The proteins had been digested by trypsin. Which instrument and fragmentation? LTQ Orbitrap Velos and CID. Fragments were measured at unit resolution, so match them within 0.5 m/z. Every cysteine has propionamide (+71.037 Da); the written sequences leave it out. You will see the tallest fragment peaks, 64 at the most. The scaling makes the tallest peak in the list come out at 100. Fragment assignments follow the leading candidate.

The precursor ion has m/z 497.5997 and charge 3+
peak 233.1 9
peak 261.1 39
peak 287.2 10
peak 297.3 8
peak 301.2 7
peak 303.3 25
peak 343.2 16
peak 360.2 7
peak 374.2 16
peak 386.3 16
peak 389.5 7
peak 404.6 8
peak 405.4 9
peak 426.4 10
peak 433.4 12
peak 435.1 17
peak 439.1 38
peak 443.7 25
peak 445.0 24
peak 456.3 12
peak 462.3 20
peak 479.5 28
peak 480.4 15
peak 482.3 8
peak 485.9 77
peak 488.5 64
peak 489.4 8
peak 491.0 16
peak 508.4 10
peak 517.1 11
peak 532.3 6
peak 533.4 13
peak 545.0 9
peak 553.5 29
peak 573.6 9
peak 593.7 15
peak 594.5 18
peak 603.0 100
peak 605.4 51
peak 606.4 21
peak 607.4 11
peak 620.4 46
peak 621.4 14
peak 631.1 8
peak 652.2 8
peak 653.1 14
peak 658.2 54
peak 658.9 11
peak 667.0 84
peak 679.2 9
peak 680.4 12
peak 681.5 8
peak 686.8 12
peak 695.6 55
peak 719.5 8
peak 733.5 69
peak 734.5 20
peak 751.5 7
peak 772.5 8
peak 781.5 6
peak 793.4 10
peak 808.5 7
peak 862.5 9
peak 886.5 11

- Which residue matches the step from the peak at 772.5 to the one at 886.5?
  Gap of 114.0 observed, consistent with residue mass 114.0 for asparagine (N).

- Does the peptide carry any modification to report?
  No, there is none to report.

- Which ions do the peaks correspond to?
  y4	508.4
y5	605.4
y5²⁺	303.3
y6	719.5
y6²⁺	360.2
y9²⁺	553.5
y10²⁺	603.0
y11²⁺	667.0
y12²⁺	695.6
b3	287.2
b4	386.3
b7	772.5
b8	886.5
b8²⁺	443.7
y5 13C	606.4

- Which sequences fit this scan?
  TGQVKEENPTFLK (0.99)